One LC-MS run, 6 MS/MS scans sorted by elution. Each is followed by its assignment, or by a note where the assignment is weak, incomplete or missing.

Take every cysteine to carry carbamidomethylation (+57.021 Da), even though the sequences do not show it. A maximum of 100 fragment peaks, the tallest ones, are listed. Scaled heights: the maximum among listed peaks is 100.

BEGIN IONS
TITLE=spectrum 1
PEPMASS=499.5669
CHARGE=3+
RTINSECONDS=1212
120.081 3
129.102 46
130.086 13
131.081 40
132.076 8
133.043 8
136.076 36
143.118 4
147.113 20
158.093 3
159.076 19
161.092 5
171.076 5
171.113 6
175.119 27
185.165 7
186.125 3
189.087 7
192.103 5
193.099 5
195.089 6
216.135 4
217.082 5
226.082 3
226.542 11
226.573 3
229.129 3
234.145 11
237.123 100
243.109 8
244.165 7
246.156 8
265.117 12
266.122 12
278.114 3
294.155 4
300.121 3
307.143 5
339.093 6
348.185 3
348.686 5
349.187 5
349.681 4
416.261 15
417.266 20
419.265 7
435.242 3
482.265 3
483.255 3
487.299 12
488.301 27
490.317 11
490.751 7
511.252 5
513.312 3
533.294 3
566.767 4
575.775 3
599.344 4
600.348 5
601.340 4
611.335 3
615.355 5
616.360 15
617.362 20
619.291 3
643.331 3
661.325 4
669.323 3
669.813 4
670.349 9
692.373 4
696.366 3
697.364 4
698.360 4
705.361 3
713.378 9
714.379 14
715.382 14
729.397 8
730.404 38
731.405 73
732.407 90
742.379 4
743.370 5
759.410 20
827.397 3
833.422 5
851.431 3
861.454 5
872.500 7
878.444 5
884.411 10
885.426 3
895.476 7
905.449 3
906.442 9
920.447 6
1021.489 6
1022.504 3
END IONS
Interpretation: SATSETSYHDAISK
Conf.: very strong, 99%
Runners-up: none close
Elemental formula: C62H97N17O26
Mass error: -0.1 ppm
Cleavages seen: 10 of 13
Order not fixed by the main ion series: S1-A2, D10-I12
Explained peaks:
m/z 129.10: y1-H2O
m/z 130.09: y1-NH3
m/z 131.08: a2
m/z 136.08: immonium Y
m/z 147.11: y1
m/z 159.08: b2
m/z 216.14: y2-H2O
m/z 234.15: y2
m/z 511.25: y9 2+
m/z 533.29: y5
m/z 566.77: y10-H2O 2+
m/z 575.78: y10 2+
m/z 619.29: y11 2+
m/z 669.81: y12 2+
m/z 670.35: y6
m/z 833.42: y7
m/z 920.45: y8
m/z 1021.49: y9

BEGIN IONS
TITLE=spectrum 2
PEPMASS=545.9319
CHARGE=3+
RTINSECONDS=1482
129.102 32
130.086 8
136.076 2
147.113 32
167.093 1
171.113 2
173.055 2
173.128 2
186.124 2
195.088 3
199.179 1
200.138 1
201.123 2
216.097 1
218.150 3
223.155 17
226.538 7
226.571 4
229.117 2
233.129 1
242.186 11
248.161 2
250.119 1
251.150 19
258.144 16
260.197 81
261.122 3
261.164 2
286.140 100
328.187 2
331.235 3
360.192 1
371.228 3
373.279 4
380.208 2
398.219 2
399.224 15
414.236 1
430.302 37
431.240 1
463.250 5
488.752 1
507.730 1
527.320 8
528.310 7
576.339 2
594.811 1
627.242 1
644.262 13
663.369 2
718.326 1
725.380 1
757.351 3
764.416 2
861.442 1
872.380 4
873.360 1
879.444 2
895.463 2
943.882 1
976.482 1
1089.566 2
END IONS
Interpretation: RENEDLDTSISQTK
Conf.: very strong, 99%
Runners-up: none close
Elemental formula: C65H110N20O29
Mass error: -0.5 ppm
Cleavages seen: 8 of 13
Order not fixed by the main ion series: R1-D5, S11-Q12
Explained peaks:
m/z 129.10: y1-H2O
m/z 130.09: y1-NH3
m/z 147.11: y1
m/z 248.16: y2
m/z 463.25: y4
m/z 576.34: y5
m/z 627.24: b5-NH3
m/z 644.26: b5
m/z 663.37: y6
m/z 757.35: b6
m/z 764.42: y7
m/z 861.44: y8-H2O
m/z 872.38: b7
m/z 879.44: y8

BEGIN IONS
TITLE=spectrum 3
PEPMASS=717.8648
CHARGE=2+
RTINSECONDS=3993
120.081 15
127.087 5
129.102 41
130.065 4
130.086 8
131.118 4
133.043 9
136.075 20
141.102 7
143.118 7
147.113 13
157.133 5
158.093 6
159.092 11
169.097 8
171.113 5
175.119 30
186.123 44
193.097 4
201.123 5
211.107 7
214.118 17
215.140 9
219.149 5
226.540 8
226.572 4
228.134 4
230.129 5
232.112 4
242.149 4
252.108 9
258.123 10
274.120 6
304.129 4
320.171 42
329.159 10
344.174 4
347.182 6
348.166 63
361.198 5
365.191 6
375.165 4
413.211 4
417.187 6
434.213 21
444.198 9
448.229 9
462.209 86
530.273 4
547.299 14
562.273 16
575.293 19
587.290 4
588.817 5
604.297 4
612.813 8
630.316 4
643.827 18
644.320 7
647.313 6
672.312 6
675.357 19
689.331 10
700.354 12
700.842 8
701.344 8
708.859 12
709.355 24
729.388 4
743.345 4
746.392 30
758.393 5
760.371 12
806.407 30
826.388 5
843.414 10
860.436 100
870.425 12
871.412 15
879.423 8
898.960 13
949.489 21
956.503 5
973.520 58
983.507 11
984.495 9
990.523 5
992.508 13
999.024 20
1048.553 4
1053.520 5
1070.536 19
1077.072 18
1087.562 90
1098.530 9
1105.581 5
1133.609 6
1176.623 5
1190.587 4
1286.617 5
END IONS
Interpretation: IN[Ammonia-loss]HNINALNSWR
Conf.: weak, 55%
Runners-up: INHN[Ammonia-loss]INALNSWR [very weak, 20%]
The site of the modification is ambiguous.
Explained peaks, taking the likeliest candidate:
m/z 158.09: y1-NH3
m/z 159.09: immonium W
m/z 175.12: y1
m/z 193.10: b2-H2O
m/z 211.11: b2
m/z 228.13: internal NI
m/z 252.11: internal HN
m/z 274.12: internal SW
m/z 320.17: a3
m/z 344.17: y2-NH3
m/z 348.17: b3
m/z 361.20: y2
m/z 365.19: y6-NH3 2+
m/z 413.21: internal NINA
m/z 434.21: a4
m/z 444.20: b4-H2O
m/z 448.23: y3
m/z 462.21: b4
m/z 547.30: a5
m/z 562.27: y4
m/z 575.29: b5
m/z 604.30: y10-NH3 2+
m/z 612.81: y10 2+
m/z 672.31: b6-NH3
m/z 675.36: y5
m/z 689.33: b6
m/z 708.86: p-H2O 2+
m/z 709.36: p-NH3 2+
m/z 743.35: b7-NH3
m/z 746.39: y6
m/z 760.37: b7
m/z 843.41: y7-NH3
m/z 860.44: y7
m/z 973.52: y8
m/z 1070.54: y9-NH3
m/z 1087.56: y9

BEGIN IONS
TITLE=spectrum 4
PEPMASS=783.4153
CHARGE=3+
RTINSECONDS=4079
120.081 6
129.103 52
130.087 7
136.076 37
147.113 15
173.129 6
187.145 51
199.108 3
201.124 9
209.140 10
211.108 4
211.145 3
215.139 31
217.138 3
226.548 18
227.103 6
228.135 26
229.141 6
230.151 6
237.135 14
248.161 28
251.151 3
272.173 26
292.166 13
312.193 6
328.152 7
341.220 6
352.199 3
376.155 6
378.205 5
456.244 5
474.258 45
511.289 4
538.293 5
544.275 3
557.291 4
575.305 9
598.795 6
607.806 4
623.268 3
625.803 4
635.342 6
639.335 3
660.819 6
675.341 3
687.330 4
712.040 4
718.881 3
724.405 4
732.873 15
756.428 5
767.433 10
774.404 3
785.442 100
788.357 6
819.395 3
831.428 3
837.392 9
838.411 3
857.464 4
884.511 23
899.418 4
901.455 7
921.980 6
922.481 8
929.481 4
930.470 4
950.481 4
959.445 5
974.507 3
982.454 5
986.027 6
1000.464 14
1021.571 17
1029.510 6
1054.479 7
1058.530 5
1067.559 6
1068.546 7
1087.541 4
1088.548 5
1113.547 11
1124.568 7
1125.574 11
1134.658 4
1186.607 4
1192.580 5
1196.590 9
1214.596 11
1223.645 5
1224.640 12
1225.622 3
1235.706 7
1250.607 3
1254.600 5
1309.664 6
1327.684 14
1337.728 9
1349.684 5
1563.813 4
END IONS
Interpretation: TLYKESDYITIHVPLTPETK
Conf.: very strong, 99%
Runners-up: none close
Elemental formula: C108H170N24O34
Mass error: -3.0 ppm
Cleavages seen: 15 of 19
Order not fixed by the main ion series: T1-L2, S6-D7, P14-L15, P17-E18
Explained peaks:
m/z 129.10: y1-H2O
m/z 130.09: y1-NH3
m/z 136.08: immonium Y
m/z 147.11: y1
m/z 187.15: a2
m/z 199.11: internal TP
m/z 209.14: internal HV-CO
m/z 211.15: internal PL
m/z 215.14: b2
m/z 227.10: internal PE
m/z 230.15: y2-H2O
m/z 237.14: internal HV
m/z 248.16: y2
m/z 251.15: internal IH
m/z 292.17: internal YK
m/z 312.19: internal PLT
m/z 328.15: internal TPE
m/z 352.20: internal TIH
m/z 378.21: b3
m/z 456.24: y4-H2O
m/z 474.26: y4
m/z 511.29: y9 2+
m/z 538.29: internal PLTPE
m/z 557.29: y5-H2O
m/z 575.31: y5
m/z 598.80: b10-H2O 2+
m/z 607.81: b10 2+
m/z 635.34: b5
m/z 639.34: internal PLTPET
m/z 712.04: y18 3+
m/z 732.87: b12 2+
m/z 756.43: y13 2+
m/z 767.43: y7-H2O
m/z 785.44: y7
m/z 819.40: b7-H2O
m/z 857.46: y15 2+
m/z 884.51: y8
m/z 921.98: y16 2+
m/z 922.48: y16 2+ isotope
m/z 929.48: b16-NH3 2+
m/z 982.45: b8-H2O
m/z 986.03: y17 2+
m/z 1000.46: b8
m/z 1021.57: y9
m/z 1067.56: y18 2+
m/z 1113.55: b9
m/z 1134.66: y10
m/z 1186.61: a10
m/z 1196.59: b10-H2O
m/z 1214.60: b10
m/z 1235.71: y11
m/z 1309.66: b11-H2O
m/z 1327.68: b11
m/z 1563.81: b13

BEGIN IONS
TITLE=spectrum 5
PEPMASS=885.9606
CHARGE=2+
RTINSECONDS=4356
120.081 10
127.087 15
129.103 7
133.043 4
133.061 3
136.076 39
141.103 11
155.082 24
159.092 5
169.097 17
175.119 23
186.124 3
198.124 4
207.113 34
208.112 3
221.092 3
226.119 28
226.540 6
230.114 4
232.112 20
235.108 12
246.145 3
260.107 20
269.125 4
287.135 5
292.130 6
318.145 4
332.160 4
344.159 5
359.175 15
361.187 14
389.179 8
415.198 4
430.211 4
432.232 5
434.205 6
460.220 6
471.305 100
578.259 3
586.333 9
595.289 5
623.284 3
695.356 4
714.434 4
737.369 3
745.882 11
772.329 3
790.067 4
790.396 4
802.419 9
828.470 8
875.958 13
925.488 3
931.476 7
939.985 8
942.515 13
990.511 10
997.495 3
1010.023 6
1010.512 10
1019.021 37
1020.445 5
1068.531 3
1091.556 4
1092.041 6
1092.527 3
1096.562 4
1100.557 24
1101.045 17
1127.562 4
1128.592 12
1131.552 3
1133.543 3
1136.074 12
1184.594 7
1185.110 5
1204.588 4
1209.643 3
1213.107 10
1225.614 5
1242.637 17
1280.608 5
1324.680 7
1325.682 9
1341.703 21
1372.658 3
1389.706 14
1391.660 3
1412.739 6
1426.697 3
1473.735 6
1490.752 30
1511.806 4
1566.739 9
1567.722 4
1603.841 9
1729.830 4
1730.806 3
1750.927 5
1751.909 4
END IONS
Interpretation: CVVAPLGSIRDEEVLN
Conf.: weak, 50%
Runners-up: none close
Explained peaks:
m/z 133.04: a1
m/z 133.06: y1
m/z 232.11: a2
m/z 246.15: y2
m/z 260.11: b2
m/z 359.18: b3
m/z 430.21: b4
m/z 1324.68: y12-NH3
m/z 1325.68: y12-NH3 isotope
m/z 1341.70: y12
m/z 1412.74: y13
m/z 1426.70: b13
m/z 1511.81: y14

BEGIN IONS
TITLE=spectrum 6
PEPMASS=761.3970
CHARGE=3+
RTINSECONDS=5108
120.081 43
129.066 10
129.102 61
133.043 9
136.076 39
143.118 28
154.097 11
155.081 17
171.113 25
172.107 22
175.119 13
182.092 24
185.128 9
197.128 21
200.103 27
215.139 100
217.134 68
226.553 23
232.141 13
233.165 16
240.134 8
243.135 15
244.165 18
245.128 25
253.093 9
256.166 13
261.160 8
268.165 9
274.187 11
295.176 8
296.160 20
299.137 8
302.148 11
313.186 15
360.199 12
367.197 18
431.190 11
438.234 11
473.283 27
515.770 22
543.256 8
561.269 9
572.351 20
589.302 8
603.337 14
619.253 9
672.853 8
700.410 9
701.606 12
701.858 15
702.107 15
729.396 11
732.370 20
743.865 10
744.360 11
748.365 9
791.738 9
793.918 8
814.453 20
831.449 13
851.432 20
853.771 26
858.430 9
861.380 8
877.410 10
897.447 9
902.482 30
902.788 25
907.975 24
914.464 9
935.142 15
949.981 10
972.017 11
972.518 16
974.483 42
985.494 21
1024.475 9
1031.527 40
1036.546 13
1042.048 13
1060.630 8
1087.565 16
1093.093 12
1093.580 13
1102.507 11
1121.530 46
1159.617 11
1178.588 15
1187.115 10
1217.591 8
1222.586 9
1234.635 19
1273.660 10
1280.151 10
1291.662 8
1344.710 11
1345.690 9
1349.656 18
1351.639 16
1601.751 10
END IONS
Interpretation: QAIAALIDHDFICNQVLQGR
Conf.: moderate, 75%
Runners-up: none close
Explained peaks:
m/z 120.08: immonium F
m/z 133.04: immonium C(cam)
m/z 172.11: a2
m/z 175.12: y1
m/z 182.09: b2-H2O
m/z 200.10: b2
m/z 232.14: y2
m/z 256.17: internal AIA
m/z 295.18: b3-H2O
m/z 296.16: b3-NH3
m/z 313.19: b3
m/z 360.20: y3
m/z 367.20: b4-NH3
m/z 438.23: b5-NH3
m/z 473.28: y4
m/z 515.77: b10-H2O 2+
m/z 572.35: y5
m/z 589.30: b11-H2O 2+
m/z 700.41: y6
m/z 743.87: y12 2+
m/z 814.45: y7
m/z 914.46: y15 2+
m/z 949.98: y16 2+
m/z 974.48: y8
m/z 985.49: y17 2+
m/z 1042.05: y18 2+
m/z 1087.57: y9
m/z 1178.59: b11-NH3
m/z 1234.64: y10
m/z 1291.66: b12-NH3
m/z 1349.66: y11
m/z 1601.75: y13

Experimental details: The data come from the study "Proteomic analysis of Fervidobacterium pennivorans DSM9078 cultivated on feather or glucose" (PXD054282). organism=Fervidobacterium pennivorans DSM 9078. Sample details: strain: DSM 9078; genome: CP003260. Digestion: trypsin. Tandem mass spectra were obtained on Orbitrap Exploris 480.